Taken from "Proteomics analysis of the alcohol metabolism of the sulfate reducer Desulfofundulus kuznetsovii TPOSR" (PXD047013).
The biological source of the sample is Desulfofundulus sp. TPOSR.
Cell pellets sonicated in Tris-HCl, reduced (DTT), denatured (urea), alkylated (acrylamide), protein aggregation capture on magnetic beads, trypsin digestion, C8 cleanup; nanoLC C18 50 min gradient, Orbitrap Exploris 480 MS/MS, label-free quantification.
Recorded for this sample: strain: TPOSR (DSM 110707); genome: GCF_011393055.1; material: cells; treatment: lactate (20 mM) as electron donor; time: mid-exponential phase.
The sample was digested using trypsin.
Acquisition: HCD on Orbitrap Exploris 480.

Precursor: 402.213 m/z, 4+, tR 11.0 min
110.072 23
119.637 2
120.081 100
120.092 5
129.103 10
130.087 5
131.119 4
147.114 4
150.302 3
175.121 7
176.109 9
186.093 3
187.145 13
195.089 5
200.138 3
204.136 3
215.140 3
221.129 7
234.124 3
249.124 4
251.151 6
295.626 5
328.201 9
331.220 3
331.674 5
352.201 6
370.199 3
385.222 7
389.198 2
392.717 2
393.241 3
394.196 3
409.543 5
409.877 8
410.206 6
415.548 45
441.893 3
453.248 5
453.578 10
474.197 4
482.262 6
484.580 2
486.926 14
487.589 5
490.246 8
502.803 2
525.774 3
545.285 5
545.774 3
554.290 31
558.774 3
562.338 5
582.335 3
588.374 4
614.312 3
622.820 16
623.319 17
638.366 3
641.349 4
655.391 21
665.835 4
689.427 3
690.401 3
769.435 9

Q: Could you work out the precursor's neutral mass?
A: 1604.823 Da, obtained as 4 × (m/z − 1.00728).

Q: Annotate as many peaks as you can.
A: 110.072 imm H, 120.081 imm F, 129.103 y1-H2O, 130.087 y1-NH3, 147.114 y1, 187.145 internal-TL-CO, 195.089 internal-HG, 204.136 y2, 215.140 internal-TL, 221.129 a2, 249.124 b2, 251.151 internal-LH, 328.201 y6(2+), 352.201 internal-TLH, 385.222 y7(2+), 415.548 y12(3+), 453.248 y13(3+), 482.262 y9(2+), 486.926 y14(3+), 525.774 y10(2+), 545.285 y11-H2O(2+), 545.774 y11-NH3(2+), 554.290 y11(2+), 614.312 y12-NH3(2+), 622.820 y12(2+), 623.319 y12(2+) isotope, 638.366 y6-NH3, 655.391 y6, 769.435 y7

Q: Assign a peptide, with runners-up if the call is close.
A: FTLHGSGHNPRPTGK [very strong, 99%]